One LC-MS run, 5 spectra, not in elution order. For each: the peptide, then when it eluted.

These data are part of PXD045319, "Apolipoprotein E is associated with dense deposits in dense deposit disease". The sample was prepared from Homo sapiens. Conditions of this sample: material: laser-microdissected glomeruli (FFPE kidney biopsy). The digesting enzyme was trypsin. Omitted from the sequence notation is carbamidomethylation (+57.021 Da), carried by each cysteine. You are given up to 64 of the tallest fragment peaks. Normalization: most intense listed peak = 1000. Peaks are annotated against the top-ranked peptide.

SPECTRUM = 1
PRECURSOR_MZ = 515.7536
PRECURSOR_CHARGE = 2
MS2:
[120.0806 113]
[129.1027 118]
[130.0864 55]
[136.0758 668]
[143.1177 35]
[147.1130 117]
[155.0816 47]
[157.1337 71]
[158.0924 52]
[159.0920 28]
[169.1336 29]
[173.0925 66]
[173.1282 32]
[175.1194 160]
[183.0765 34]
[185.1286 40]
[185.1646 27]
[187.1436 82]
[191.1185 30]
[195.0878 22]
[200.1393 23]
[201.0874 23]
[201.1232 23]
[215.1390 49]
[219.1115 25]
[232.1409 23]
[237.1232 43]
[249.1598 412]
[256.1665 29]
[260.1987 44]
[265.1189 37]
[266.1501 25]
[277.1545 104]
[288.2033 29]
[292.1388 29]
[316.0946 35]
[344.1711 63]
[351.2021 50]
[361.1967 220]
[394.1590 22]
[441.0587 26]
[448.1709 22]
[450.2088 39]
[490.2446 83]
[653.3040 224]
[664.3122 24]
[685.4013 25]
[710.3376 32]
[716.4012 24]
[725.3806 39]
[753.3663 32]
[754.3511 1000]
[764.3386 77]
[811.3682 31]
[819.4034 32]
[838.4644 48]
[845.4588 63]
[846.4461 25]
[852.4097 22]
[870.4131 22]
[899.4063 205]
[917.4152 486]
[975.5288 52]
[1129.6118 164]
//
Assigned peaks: 175.1194 (y1); 361.1967 (y2); 490.2446 (y3); 653.3040 (y4); 754.3511 (y5); 917.4152 (y6); 277.1545 (b2); 158.0924 (y1-NH3); 344.1711 (y2-NH3); 899.4063 (y6-H2O); 450.2088 (y6-H2O 2+); 249.1598 (a2); 237.1232 (int YT-CO); 265.1189 (int YT); 394.1590 (int TYQ[Deamidated]); 136.0758 (imm(Y)); 159.0920 (imm(W))
Hits:
- IYTYQ[Deamidated]WR, confident
RT: 34.8 min

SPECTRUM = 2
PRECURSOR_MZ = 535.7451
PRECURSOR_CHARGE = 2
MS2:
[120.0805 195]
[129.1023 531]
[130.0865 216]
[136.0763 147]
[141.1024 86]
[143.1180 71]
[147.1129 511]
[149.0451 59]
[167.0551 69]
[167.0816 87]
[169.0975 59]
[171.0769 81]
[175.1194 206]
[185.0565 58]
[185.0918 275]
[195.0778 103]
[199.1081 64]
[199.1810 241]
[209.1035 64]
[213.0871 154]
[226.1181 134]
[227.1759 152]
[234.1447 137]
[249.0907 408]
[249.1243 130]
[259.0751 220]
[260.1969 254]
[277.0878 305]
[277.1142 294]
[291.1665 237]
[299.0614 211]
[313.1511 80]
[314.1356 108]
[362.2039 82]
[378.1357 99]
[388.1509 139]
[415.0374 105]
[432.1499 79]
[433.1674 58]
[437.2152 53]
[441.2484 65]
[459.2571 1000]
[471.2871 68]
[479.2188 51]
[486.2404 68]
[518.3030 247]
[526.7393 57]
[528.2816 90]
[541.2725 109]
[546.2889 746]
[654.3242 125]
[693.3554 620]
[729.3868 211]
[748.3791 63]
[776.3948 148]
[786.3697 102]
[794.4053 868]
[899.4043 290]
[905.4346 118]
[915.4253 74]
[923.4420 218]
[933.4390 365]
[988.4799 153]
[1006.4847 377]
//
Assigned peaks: 147.1129 (y1); 234.1447 (y2); 291.1665 (y3); 362.2039 (y4); 459.2571 (y5); 546.2889 (y6); 693.3554 (y7); 794.4053 (y8); 923.4420 (y9); 277.0878 (b2); 378.1357 (b3); 129.1023 (y1-H2O); 130.0865 (y1-NH3); 441.2484 (y5-H2O); 528.2816 (y6-H2O); 776.3948 (y8-H2O); 905.4346 (y9-H2O); 213.0871 (b2-CH4SO); 259.0751 (b2-H2O); 314.1356 (b3-CH4SO); 249.0907 (a2); 526.7393 (precursor-H2O 2+); 141.1024 (int PA-CO); 167.0816 (int SP-H2O); 169.0975 (int PA); 185.0918 (int SP); 226.1181 (int PAG); 249.1243 (int TF); 313.1511 (int SPAG); 120.0805 (imm(F))
Hits:
- M[Oxidation]Q[Deamidated]TFSPAGSK, confident
RT: 14.3 min

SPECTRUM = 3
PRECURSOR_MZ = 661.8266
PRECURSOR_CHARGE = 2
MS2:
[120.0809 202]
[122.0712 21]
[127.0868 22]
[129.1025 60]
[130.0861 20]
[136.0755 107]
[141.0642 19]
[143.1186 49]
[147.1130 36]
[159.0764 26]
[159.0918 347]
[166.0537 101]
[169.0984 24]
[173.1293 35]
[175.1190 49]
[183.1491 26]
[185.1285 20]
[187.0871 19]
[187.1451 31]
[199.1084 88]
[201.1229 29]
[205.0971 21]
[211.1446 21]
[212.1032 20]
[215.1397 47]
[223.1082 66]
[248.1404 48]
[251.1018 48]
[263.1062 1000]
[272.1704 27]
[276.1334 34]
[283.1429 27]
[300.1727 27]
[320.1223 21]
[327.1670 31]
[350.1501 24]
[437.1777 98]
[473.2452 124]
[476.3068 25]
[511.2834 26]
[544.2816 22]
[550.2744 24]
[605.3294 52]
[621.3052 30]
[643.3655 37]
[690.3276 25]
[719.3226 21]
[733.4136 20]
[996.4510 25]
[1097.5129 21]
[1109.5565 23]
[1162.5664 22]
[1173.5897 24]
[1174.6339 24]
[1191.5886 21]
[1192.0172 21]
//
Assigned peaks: 166.0537 (y1); 263.1062 (y2); 473.2452 (y4); 544.2816 (y5); 251.1018 (b2); 437.1777 (b3); 550.2744 (b4); 621.3052 (b5); 199.1084 (y2-CH4SO); 690.3276 (b6-H2O); 223.1082 (a2); 159.0764 (int AS); 169.0984 (int AP); 183.1491 (int PL-CO); 185.1285 (int LA); 211.1446 (int PL); 300.1727 (int WL); 327.1670 (int SAAP); 350.1501 (int YW); 136.0755 (imm(Y)); 159.0918 (imm(W))
Hits:
- SYWLASAAPLPM[Oxidation], fairly confident
- SYWLASAAPLP[Oxidation]M, doubtful
RT: 60.7 min

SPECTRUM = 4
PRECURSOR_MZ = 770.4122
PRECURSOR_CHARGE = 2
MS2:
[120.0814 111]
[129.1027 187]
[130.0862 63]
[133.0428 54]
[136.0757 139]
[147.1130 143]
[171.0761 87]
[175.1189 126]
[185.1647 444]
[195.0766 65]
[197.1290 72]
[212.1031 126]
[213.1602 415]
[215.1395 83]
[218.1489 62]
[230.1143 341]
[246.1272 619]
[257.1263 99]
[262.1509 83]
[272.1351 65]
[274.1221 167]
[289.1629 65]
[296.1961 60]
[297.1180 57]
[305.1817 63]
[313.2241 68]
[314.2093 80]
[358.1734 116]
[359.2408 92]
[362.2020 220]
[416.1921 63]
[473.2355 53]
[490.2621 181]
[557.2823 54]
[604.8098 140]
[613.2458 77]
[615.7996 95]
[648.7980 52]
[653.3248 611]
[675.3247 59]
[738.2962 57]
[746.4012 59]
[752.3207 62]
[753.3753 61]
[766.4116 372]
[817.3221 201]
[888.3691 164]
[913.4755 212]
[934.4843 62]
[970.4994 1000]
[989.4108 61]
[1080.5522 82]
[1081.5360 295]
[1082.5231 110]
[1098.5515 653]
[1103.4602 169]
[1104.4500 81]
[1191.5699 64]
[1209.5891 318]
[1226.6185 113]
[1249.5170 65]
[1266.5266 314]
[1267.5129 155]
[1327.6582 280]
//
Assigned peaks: 147.1130 (y1); 218.1489 (y2); 305.1817 (y3); 362.2020 (y4); 490.2621 (y5); 653.3248 (y6); 766.4116 (y7); 913.4755 (y8); 970.4994 (y9); 1098.5515 (y10); 1226.6185 (y11); 1327.6582 (y12); 213.1602 (b2); 314.2093 (b3); 129.1027 (y1-H2O); 130.0862 (y1-NH3); 473.2355 (y5-NH3); 1080.5522 (y10-H2O); 1081.5360 (y10-NH3); 1209.5891 (y11-NH3); 604.8098 (y11-H2O 2+); 296.1961 (b3-H2O); 185.1647 (a2); 197.1290 (int LT-H2O); 212.1031 (int TQ-H2O); 215.1395 (int LT); 230.1143 (int TQ); 257.1263 (int QQ); 358.1734 (int TQQ); 120.0814 (imm(F)); 136.0757 (imm(Y))
Hits:
- VLTQQGFIYQGSAK, confident
RT: 35.7 min

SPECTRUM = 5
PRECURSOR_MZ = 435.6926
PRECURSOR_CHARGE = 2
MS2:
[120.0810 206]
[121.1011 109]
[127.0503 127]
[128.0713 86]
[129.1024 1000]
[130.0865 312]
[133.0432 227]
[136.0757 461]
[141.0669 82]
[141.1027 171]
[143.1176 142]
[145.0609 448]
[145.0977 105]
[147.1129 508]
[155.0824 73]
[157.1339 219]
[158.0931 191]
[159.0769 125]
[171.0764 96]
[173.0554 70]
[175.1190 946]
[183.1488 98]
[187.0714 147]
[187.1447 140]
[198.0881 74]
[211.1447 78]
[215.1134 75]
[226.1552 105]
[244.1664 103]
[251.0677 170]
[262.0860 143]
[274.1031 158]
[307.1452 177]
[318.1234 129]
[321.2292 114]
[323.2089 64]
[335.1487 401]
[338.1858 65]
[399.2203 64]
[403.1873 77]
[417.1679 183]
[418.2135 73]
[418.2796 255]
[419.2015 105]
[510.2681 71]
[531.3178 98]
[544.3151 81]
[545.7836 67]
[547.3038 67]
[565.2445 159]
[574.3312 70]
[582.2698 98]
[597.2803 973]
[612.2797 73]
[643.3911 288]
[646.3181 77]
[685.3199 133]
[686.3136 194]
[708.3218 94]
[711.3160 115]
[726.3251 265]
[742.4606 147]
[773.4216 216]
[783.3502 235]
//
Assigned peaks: 175.1190 (y1); 335.1487 (y2); 597.2803 (y4); 726.3251 (y5); 783.3502 (y6); 145.0609 (b2); 274.1031 (b3); 158.0931 (y1-NH3); 318.1234 (y2-NH3); 127.0503 (b2-H2O); 133.0432 (imm(C(cam))); 136.0757 (imm(Y))
Hits:
- SGEYVCR, fairly confident
RT: 8.8 min